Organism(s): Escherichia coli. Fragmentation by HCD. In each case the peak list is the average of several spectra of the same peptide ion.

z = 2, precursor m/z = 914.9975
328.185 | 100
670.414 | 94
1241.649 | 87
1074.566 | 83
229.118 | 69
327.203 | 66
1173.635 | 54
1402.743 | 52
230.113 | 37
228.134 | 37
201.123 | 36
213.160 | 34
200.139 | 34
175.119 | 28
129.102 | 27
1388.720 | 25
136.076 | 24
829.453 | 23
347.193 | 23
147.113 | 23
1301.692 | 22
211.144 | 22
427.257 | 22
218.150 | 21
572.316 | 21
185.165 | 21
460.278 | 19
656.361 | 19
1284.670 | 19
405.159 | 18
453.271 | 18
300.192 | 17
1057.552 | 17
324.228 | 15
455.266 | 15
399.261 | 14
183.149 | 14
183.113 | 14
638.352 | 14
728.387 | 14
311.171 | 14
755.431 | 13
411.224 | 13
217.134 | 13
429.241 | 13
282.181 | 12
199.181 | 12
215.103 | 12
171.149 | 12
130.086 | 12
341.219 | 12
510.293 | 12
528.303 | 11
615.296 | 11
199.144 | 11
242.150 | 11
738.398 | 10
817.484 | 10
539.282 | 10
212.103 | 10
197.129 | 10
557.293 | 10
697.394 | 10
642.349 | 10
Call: LDVVTQVC[Carbamidomethyl]PFPLIEAK
Chance of being right: 99%
PTMs: carbamidomethylation on C8
Elemental formula: C84H137N19O24S
Share of listed intensity explained: 68%
Cleavages seen: 12 of 15
Peak assignments: b3 = 328.19, y6 = 670.41, y9 = 1074.57, b2 = 229.12, y10 = 1173.64, y12 = 1402.74, int. TQ = 230.11, int. QV = 228.13, a2 = 201.12, y2-H2O = 200.14, y1-H2O = 129.10, y3 = 347.19, y1 = 147.11, y11 = 1301.69, int. PL = 211.14, b4 = 427.26, y2 = 218.15, y4 = 460.28, b6 = 656.36, y11-NH3 = 1284.67, int. C[Carbamidomethyl]PF = 405.16, int. PLIE = 453.27, a3 = 300.19, int. PLI = 324.23, int. PFPL = 455.27, a4 = 399.26, int. PL-CO = 183.15, b6-H2O = 638.35, b7 = 755.43, int. DV = 215.10, int. VV-CO = 171.15, y1-NH3 = 130.09, b5-H2O = 510.29, b5 = 528.30, int. VV = 199.14, b7-NH3 = 738.40, y7 = 817.48, int. TQ-H2O = 212.10, int. PFPLIE = 697.39, y11-H2O(2+) = 642.35